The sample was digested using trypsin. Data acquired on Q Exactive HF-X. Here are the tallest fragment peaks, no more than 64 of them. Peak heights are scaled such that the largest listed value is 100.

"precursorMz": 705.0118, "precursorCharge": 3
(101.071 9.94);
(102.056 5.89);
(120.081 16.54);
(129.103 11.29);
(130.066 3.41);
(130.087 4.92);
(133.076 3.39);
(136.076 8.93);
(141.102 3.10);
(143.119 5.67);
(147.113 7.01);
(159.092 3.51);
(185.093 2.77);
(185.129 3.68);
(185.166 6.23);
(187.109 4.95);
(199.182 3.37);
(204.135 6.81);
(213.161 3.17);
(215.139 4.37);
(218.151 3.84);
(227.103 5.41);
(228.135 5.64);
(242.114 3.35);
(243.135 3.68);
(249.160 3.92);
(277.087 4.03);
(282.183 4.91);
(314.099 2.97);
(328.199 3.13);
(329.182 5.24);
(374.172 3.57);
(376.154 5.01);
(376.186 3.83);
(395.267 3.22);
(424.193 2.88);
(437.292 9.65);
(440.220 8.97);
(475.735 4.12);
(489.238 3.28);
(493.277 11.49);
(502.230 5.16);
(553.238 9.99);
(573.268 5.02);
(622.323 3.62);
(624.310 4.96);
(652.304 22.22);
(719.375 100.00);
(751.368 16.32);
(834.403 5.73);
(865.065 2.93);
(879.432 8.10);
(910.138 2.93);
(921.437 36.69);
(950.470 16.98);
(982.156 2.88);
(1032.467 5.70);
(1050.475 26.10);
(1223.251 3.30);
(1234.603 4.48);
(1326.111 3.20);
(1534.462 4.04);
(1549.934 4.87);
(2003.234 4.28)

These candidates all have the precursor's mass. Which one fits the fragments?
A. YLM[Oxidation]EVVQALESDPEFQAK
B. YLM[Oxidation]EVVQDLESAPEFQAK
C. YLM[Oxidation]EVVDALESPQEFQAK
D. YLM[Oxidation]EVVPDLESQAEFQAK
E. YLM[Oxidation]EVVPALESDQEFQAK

Answer: A
Matched b and y ion counts: 15 for A, 11 for B, 9 for C, 8 for D and 8 for E.

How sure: high, 99%
Identified fragments: {"101.071": "Q immonium", "102.056": "E immonium", "120.081": "F immonium", "129.103": "y1-18", "130.087": "y1-17", "136.076": "Y immonium", "147.113": "y1", "185.129": "int(AL)", "215.139": "int(LE-28)", "218.151": "y2", "227.103": "int(PE)", "228.135": "int(VQ)", "243.135": "int(LE)", "249.160": "a2", "277.087": "int(M[Oxidation]E)", "328.199": "y3-18", "329.182": "y3-17", "374.172": "int(PEF)", "376.154": "int(M[Oxidation]EV)", "424.193": "b3", "489.238": "b4-64", "493.277": "y4", "502.230": "int(PEFQ)", "553.238": "b4", "573.268": "int(PEFQA)", "622.323": "y5", "624.310": "a5", "652.304": "b5", "719.375": "y6", "751.368": "b6", "834.403": "y7", "879.432": "b7", "921.437": "y8", "950.470": "b8", "1032.467": "y9-18", "1050.475": "y9", "1234.603": "y11"}